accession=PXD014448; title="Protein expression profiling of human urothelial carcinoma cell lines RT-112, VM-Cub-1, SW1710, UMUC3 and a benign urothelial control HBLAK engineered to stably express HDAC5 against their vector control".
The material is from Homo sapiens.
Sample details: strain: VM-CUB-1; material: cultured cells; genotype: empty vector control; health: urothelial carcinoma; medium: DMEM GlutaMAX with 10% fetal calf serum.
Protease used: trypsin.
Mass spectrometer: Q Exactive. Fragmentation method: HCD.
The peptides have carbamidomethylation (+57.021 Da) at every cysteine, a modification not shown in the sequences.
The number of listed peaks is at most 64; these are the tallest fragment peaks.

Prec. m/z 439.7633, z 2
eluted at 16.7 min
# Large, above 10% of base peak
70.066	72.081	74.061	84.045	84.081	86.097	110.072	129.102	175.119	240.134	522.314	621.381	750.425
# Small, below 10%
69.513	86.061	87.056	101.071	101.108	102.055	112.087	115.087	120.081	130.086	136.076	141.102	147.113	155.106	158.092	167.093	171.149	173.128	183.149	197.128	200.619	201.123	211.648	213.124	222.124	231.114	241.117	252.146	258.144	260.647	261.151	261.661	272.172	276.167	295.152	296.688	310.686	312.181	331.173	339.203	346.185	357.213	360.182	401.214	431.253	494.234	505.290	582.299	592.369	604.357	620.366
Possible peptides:
- KEVPIHR - confident
Mods: none | Molecular formula: C39H67N13O10 | Calculated monoisotopic mass: 877.5134 Da | Precursor error: -1.5 ppm | Cleavages seen: 5 of 6 | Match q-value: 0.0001 | Source protein: Staphylococcal nuclease domain-containing protein 1 (SND1, Q7KZF4) | Organism: Homo sapiens | Residues the ladder does not order: P4-I5
Peak identities:
y1 175.119
y2 312.181
y4 522.314
y4 2+ 261.661
y5 621.381
y6 750.425
b2 258.144
b3 357.213
y1-NH3 158.092
y2-NH3 295.152
y4-NH3 505.290
y5-NH3 604.357
b2-H2O 240.134
b2-NH3 241.117
b3-H2O 339.203
a1 101.108
precursor-NH3 2+ 431.253
int(VP) 197.128
immonium P 70.066
immonium V 72.081
immonium E-H2O 84.045
immonium K-NH3 84.081
immonium L/I 86.097
immonium E 102.055
immonium H 110.072
immonium R-NH3 112.087